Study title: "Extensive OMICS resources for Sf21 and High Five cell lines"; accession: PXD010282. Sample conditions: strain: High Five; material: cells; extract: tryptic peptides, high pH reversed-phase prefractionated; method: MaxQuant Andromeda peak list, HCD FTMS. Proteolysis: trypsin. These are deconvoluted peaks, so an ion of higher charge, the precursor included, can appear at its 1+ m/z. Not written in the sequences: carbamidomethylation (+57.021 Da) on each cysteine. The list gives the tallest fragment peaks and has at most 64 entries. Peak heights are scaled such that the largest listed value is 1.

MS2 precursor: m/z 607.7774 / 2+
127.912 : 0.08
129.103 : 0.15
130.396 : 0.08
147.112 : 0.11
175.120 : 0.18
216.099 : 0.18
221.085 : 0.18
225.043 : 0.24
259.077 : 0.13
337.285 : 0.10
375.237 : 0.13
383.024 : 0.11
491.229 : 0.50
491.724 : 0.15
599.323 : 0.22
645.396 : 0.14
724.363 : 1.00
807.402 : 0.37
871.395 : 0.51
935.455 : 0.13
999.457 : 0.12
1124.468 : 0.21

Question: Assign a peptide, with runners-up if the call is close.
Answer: TNQM[+15.9949]DSFTVR
Estimated probability: 99%

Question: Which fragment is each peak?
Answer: 175.120 (y1) | 216.099 (b2) | 375.237 (y3) | 491.229 (y8-18^2) | 491.724 (y8-17^2) | 724.363 (y6) | 807.402 (y7-64) | 871.395 (y7) | 935.455 (y8-64) | 999.457 (y8)